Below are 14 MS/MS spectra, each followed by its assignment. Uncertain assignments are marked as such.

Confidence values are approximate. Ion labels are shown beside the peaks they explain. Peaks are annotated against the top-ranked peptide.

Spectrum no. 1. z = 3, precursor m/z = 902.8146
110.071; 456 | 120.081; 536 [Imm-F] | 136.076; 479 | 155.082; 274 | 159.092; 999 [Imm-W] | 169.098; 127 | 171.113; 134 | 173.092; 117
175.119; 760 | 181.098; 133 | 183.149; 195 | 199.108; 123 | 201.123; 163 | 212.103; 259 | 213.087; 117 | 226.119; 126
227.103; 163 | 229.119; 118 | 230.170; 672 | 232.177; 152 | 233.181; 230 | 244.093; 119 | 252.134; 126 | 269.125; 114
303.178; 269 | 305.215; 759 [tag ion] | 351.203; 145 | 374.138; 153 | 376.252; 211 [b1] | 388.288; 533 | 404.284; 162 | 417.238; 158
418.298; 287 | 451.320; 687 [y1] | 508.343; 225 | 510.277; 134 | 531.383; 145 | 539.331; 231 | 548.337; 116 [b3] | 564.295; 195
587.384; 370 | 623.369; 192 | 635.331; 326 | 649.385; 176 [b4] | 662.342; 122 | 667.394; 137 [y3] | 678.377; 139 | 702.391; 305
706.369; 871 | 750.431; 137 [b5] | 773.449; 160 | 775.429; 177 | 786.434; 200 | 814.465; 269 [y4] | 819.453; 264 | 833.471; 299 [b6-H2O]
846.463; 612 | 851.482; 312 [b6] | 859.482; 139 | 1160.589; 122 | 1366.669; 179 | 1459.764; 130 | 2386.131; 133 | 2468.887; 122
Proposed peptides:
1. [TMTpro]-ATATTTWMVPTAQEVFSEK[TMTpro] [90%]
Precursor mass error: -0.4 ppm | Backbone bonds with an ion: 8 of 18 | Source protein: Isoform 2 of Lethal(3)malignant brain tumor-like protein 3 (L3MBTL3, Q96JM7-2) | Protein's organism: Homo sapiens | Measured neutral mass: 2705.422 Da

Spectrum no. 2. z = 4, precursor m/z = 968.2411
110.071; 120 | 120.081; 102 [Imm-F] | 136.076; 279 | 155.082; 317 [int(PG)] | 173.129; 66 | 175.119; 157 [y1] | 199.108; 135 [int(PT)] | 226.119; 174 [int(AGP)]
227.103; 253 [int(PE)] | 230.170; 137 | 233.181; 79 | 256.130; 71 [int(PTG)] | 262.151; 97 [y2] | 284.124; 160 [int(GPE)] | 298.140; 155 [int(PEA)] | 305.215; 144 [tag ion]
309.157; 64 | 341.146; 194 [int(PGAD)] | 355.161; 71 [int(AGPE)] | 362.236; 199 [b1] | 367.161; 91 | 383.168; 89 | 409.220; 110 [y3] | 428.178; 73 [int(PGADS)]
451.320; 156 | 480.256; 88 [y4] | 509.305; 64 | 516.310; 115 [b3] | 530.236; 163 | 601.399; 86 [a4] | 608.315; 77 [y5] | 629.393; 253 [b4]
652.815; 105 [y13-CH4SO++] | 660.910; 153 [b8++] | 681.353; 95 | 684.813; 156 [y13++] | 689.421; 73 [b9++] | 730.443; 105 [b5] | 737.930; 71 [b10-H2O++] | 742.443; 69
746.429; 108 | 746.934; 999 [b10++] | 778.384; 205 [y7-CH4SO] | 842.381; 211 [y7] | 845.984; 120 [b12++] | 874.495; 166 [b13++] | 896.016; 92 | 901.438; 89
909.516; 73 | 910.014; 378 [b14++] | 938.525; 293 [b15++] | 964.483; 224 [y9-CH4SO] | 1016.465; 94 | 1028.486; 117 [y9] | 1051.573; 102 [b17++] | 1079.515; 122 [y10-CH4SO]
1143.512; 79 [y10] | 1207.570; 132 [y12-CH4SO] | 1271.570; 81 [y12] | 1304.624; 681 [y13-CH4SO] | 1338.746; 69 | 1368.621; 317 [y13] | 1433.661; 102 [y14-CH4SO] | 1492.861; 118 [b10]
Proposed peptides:
1. [TMTpro]-GPGITGTK[TMTpro]GDPTGAGPEASLEPGADSVSM[Oxidation]QAFSR [99%]
Precursor mass error: -1.2 ppm | Backbone bonds with an ion: 22 of 33 | Source protein: RNA-binding protein 10 (RBM10, P98175) | Protein's organism: Homo sapiens | Measured neutral mass: 3868.935 Da

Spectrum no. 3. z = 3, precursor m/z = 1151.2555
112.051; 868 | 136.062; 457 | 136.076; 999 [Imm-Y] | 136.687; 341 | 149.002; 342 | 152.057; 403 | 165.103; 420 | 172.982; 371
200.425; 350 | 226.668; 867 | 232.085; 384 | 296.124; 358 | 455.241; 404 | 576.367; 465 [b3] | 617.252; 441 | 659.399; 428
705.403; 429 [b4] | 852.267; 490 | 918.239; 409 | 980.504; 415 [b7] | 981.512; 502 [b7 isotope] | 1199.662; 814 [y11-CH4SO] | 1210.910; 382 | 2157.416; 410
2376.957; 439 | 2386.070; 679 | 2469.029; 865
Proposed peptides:
1. [TMTpro]-SIAEM[Oxidation]GAYVSLLEYNNIEGM[Oxidation]ILLSELSR [60%]
Measured neutral mass: 3450.745 Da

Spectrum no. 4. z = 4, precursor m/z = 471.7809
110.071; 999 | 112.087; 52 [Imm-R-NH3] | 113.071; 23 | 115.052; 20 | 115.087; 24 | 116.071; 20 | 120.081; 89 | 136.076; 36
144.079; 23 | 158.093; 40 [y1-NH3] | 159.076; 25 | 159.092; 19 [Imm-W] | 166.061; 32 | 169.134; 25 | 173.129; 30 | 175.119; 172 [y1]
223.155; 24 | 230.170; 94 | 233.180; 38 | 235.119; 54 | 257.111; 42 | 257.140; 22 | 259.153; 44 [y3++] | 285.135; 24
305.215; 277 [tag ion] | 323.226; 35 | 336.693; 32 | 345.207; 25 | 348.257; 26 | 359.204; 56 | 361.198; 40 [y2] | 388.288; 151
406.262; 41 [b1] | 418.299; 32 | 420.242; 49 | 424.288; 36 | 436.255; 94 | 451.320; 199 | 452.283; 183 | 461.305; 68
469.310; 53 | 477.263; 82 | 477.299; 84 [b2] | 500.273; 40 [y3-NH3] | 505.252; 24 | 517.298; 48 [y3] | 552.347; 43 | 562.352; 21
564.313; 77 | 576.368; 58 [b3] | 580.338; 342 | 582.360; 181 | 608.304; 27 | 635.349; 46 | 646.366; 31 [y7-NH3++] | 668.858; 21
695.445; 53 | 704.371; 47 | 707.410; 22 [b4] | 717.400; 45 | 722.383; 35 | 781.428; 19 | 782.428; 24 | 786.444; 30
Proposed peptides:
1. [TMTpro]-TAVMIK[TMTpro]DRWR [90%]
Precursor mass error: -6.1 ppm | Backbone bonds with an ion: 7 of 9 | Source protein: Telomeric repeat-binding factor 2 (TERF2, Q15554) | Protein's organism: Homo sapiens | Measured neutral mass: 1883.094 Da

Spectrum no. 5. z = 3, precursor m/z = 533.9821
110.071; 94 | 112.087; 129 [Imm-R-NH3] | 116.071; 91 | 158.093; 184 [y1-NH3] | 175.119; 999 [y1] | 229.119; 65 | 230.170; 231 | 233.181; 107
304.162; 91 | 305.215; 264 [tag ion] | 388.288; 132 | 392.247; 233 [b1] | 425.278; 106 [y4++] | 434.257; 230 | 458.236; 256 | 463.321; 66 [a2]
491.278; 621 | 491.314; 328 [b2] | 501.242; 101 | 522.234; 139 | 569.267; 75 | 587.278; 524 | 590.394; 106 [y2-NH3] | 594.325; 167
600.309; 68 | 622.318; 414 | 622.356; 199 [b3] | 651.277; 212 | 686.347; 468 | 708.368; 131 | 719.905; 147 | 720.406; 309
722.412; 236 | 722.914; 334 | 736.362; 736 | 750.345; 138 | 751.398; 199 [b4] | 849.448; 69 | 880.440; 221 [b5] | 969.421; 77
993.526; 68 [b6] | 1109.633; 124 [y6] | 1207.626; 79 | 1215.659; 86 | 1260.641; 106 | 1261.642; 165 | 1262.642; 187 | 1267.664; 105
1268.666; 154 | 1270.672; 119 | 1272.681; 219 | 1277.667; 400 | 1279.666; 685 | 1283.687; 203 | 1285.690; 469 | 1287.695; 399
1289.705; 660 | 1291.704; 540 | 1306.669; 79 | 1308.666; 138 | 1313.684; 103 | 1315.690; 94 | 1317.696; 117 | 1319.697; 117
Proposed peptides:
1. [TMTpro]-SVMEELK[TMTpro]R [99%]
Precursor mass error: -4.1 ppm | Backbone bonds with an ion: 7 of 7 | Measured neutral mass: 1598.924 Da

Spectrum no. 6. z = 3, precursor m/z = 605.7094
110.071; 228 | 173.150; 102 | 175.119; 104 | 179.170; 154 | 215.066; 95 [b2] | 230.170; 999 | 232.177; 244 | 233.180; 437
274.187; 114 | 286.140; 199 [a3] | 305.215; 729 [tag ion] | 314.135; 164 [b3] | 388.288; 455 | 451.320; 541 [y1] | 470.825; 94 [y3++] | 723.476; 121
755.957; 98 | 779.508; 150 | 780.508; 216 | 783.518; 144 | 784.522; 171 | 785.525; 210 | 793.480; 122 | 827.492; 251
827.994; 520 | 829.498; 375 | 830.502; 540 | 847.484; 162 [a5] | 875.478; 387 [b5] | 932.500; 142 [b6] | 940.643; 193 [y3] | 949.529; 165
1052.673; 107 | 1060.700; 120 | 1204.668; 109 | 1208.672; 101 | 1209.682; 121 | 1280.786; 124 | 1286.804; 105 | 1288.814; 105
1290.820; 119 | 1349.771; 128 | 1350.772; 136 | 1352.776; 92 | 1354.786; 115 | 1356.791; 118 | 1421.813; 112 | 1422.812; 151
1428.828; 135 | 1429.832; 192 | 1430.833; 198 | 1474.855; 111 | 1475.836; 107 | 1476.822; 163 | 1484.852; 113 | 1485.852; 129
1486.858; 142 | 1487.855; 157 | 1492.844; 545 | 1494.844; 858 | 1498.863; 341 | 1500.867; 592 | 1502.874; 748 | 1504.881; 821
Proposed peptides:
1. [Acetyl]-GDVEK[TMTpro]GK[TMTpro]K[TMTpro] [90%]
Precursor mass error: -1.1 ppm | Backbone bonds with an ion: 5 of 7 | Measured neutral mass: 1814.106 Da

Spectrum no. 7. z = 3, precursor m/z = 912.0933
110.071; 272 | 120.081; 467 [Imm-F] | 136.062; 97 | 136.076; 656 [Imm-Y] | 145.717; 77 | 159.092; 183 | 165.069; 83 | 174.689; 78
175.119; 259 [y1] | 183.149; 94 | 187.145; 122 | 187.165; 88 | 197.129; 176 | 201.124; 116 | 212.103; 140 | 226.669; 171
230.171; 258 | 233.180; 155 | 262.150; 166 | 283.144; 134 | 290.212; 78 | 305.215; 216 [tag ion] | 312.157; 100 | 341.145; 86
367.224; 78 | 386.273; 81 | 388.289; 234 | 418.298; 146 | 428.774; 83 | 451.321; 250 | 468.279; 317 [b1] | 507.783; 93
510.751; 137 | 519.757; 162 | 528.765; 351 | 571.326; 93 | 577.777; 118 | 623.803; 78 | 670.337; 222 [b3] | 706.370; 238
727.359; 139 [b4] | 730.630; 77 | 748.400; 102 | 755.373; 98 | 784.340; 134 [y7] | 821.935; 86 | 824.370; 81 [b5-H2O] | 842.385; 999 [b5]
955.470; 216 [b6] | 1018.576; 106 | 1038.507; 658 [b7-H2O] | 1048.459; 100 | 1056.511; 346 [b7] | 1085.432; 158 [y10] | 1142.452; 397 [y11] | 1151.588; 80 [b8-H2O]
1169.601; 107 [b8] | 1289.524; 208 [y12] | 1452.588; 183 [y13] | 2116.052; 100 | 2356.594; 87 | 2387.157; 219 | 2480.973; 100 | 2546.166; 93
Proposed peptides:
1. [TMTpro]-YSDGDLTLIYFGGDECSSGFQR [99%]
Precursor mass error: +1.0 ppm | Backbone bonds with an ion: 13 of 21 | Source protein: Cation-independent mannose-6-phosphate receptor (IGF2R, P11717) | Protein's organism: Homo sapiens | Measured neutral mass: 2733.258 Da

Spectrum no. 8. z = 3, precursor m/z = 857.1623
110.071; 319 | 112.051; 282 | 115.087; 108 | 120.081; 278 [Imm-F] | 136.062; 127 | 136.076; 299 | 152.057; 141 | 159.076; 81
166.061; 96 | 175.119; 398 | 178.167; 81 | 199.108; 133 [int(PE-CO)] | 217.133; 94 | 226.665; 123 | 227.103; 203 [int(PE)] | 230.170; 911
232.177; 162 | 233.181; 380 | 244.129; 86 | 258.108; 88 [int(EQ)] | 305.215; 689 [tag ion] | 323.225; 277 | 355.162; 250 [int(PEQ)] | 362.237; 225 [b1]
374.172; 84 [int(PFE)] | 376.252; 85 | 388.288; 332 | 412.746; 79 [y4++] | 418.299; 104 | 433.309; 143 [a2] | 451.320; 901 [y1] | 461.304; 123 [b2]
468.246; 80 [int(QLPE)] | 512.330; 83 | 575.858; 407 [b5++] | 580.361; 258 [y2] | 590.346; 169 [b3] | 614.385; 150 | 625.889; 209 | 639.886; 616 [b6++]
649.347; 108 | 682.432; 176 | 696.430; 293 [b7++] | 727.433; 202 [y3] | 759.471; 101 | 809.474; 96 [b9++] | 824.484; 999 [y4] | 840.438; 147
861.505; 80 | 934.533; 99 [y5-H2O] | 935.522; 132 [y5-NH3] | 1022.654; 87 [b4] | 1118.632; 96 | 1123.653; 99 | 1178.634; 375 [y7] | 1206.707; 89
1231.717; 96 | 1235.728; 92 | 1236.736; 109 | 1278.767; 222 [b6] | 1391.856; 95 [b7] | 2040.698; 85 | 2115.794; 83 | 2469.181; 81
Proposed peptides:
1. [TMTpro]-GVEK[TMTpro]QQLPEQPFEK[TMTpro] [99%]
Precursor mass error: -3.2 ppm | Backbone bonds with an ion: 12 of 13 | Source protein: 28S rRNA (cytosine(4447)-C(5))-methyltransferase (NOP2, P46087) | Protein's organism: Homo sapiens | Measured neutral mass: 2568.465 Da

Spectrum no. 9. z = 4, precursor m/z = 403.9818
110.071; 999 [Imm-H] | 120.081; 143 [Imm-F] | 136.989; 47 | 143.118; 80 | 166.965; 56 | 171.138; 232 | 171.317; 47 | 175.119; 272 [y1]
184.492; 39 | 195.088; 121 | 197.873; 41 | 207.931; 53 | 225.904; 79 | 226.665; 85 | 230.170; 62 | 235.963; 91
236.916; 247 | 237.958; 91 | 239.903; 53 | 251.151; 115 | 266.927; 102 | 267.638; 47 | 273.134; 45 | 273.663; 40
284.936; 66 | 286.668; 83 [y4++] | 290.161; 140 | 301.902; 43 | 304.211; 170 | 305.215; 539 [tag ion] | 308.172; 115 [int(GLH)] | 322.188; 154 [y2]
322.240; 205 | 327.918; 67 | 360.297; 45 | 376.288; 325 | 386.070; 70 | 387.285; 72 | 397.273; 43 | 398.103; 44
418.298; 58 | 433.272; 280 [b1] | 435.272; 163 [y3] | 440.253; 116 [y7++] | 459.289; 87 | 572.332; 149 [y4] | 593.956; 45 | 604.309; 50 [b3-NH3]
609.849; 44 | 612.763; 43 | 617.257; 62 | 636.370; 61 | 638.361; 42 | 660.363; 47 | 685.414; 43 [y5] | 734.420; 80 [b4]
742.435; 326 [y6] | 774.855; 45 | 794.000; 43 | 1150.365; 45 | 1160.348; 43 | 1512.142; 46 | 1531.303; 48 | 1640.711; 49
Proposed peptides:
1. [TMTpro]-QMGLHGLHLFR [99%]
Precursor mass error: -0.7 ppm | Backbone bonds with an ion: 8 of 10 | Source protein: Protein TASOR 2 (TASOR2, Q5VWN6) | Protein's organism: Homo sapiens | Measured neutral mass: 1611.898 Da

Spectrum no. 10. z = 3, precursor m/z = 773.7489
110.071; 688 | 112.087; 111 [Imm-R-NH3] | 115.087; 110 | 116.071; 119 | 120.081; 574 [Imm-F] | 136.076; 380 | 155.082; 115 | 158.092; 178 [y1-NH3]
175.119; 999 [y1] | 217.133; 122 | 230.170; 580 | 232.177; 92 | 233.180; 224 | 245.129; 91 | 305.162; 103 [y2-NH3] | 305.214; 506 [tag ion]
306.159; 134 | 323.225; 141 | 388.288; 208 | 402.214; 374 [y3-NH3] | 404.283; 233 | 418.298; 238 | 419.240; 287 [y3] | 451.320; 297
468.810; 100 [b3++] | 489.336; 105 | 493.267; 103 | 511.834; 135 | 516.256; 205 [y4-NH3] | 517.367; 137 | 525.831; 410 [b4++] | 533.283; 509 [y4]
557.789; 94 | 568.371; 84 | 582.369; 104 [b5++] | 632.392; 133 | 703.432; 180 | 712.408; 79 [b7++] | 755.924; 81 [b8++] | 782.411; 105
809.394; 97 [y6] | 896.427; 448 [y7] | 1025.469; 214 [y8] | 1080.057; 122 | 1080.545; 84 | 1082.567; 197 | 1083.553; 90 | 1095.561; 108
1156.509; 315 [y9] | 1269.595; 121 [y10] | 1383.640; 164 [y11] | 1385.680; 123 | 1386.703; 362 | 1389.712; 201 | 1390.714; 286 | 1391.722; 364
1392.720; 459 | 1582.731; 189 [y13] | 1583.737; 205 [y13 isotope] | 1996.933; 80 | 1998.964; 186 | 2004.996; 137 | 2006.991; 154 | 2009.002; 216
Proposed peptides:
1. [TMTpro]-K[TMTpro]AQNIMESFENPFR [99%]
Precursor mass error: -3.9 ppm | Backbone bonds with an ion: 10 of 13 | Source protein: Exosome complex component 10 (EXOSC10, Q01780) | Protein's organism: Homo sapiens | Measured neutral mass: 2318.225 Da

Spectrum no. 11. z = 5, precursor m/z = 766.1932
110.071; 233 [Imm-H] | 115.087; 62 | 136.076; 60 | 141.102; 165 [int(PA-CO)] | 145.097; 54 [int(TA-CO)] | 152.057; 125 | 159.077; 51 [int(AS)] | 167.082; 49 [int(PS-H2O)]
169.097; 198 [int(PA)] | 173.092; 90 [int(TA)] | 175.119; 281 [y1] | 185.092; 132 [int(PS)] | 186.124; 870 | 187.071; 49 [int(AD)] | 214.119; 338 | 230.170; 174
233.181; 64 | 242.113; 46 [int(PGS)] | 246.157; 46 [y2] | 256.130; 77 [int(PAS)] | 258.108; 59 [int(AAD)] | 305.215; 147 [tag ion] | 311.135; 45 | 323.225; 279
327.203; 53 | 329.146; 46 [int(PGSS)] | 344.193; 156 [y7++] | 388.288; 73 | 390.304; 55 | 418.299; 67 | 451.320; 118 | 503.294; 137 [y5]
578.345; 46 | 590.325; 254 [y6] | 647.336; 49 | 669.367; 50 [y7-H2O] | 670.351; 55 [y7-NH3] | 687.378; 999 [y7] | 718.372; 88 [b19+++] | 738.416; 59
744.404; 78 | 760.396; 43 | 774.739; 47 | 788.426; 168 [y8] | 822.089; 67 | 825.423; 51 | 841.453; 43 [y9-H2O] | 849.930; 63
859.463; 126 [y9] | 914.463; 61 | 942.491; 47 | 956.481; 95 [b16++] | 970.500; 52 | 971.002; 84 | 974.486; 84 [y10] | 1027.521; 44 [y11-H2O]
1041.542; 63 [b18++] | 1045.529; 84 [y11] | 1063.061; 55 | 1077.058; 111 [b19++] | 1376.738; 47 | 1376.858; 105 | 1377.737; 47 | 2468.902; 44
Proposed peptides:
1. [TMTpro]-NVLSDSRPAMAPGSSHLGAPASTTTAADATPSGSLAR [90%]
Precursor mass error: +1.5 ppm | Backbone bonds with an ion: 12 of 36 | Source protein: Coronin-1B (CORO1B, Q9BR76) | Protein's organism: Homo sapiens | Measured neutral mass: 3825.930 Da

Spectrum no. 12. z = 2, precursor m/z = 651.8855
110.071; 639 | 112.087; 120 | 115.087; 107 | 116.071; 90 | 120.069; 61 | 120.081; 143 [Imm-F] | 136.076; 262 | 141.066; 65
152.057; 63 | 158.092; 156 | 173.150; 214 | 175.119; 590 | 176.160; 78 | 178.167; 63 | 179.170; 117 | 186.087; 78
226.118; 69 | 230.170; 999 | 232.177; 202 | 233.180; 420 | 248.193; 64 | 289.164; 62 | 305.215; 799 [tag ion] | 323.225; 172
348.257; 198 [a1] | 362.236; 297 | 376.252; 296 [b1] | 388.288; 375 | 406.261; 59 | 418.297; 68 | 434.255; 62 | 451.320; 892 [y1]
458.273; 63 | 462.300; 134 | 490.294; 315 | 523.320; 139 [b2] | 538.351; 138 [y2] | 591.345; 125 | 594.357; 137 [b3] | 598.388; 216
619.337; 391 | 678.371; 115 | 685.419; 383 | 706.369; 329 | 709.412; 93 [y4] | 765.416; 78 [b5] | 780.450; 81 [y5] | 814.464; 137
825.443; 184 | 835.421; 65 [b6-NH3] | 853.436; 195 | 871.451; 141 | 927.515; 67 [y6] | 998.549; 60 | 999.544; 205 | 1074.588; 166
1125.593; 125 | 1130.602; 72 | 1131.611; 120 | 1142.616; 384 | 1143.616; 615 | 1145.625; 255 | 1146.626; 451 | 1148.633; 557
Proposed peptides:
1. [TMTpro]-AFAGNSK[TMTpro] [98%]
Precursor mass error: -1.9 ppm | Backbone bonds with an ion: 5 of 6 | Source protein: Exosome complex component 10 (EXOSC10, Q01780) | Protein's organism: Homo sapiens | Measured neutral mass: 1301.756 Da

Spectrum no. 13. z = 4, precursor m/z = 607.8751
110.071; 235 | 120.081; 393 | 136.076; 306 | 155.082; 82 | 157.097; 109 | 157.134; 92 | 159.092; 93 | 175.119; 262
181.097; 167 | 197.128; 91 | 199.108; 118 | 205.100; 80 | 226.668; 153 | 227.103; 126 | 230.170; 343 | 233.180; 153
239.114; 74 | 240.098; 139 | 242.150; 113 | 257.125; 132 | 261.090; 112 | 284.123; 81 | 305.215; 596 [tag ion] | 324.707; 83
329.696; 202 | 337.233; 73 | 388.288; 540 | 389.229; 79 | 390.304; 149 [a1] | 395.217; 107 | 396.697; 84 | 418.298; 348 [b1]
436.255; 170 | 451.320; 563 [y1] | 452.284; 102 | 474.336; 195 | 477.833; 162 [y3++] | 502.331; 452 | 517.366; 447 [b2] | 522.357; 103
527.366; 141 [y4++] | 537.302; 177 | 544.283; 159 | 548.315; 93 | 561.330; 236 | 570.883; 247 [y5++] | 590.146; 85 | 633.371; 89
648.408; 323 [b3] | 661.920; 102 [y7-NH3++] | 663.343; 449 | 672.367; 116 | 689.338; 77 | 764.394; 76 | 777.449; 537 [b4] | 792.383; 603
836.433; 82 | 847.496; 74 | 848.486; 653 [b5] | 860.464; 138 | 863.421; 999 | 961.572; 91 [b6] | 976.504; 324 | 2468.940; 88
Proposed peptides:
1. [TMTpro]-IVMEAIQQASVAK[TMTpro]K[TMTpro] [98%]
Precursor mass error: +0.3 ppm | Backbone bonds with an ion: 10 of 13 | Source protein: Polyribonucleotide nucleotidyltransferase 1, mitochondrial (PNPT1, Q8TCS8) | Protein's organism: Homo sapiens | Measured neutral mass: 2427.471 Da

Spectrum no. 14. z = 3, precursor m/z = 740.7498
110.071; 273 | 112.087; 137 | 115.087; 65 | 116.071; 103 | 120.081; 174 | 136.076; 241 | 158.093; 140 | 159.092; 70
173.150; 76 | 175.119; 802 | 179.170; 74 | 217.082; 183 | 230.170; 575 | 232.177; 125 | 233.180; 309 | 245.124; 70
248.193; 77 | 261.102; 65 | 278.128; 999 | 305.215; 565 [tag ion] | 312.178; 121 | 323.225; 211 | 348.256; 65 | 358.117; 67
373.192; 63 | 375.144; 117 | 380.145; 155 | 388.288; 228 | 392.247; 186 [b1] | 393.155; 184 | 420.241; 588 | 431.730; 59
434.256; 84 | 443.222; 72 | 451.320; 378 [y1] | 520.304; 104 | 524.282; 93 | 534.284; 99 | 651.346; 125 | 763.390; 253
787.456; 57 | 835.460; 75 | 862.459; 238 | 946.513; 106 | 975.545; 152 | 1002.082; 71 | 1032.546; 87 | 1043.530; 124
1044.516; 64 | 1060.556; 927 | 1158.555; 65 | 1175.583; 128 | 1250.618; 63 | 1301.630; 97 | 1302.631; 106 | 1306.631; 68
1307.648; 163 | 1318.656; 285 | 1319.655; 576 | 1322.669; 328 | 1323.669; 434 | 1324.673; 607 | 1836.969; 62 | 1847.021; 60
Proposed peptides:
1. [TMTpro]-SAEELK[TMTpro]EMQDK[TMTpro] [60%]
Measured neutral mass: 2219.228 Da

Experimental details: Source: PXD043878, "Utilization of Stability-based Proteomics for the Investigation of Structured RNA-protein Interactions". The material is from Homo sapiens. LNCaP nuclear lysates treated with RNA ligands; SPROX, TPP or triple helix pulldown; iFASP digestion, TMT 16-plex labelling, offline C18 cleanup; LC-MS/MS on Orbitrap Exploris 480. The sample: strain: LNCaP; material: nuclear lysate. Enzyme: trypsin. Tandem mass spectra were obtained on Orbitrap Exploris 480 by means of HCD fragmentation.